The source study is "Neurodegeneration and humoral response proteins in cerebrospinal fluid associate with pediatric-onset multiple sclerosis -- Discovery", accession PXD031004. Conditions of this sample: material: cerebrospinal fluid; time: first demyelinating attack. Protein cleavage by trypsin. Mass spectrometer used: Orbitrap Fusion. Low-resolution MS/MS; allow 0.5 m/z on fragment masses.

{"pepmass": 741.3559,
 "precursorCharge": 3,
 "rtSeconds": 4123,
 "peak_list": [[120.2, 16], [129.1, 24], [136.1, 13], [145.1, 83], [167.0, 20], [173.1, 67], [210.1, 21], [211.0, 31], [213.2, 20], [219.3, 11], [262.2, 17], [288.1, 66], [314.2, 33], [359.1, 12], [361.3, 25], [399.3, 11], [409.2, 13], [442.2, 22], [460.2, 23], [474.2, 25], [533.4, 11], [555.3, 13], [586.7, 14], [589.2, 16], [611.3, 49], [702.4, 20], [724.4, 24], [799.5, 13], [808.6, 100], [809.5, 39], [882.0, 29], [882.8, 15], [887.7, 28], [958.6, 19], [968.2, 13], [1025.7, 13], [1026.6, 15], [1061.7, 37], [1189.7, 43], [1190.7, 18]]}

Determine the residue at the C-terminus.
R (arginine).

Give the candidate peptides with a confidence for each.
TADGDFPDTIQCAYIHLVSR, very strong

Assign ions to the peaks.
mz,ion
262.2,y2
361.3,y3
474.2,y4
611.3,y5
724.4,y6
887.7,y7
958.6,y8
1061.7,y9
1189.7,y10
702.4,y12(2+)
808.6,y14(2+)
882.0,y15(2+)
968.2,y17(2+)
1025.7,y18(2+)
173.1,b2
288.1,b3
460.2,b5
799.5,y14-H2O(2+)
442.2,b5-H2O
589.2,b6-H2O
145.1,a2
120.2,immonium F
136.1,immonium Y
1190.7,y10 M+1

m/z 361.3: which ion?
What appears at m/z 361.3 is y3, namely the last 3 residues (VSR), charge 1+.

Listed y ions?
y2, y3, y4, y5, y6, y7, y8, y9, y10, y12, y14, y15, y17 and y18.

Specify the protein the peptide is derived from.
Kallikrein-6 (KLK6, Q92876), residues 146 to 165.

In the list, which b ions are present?
b2, b3 and b5.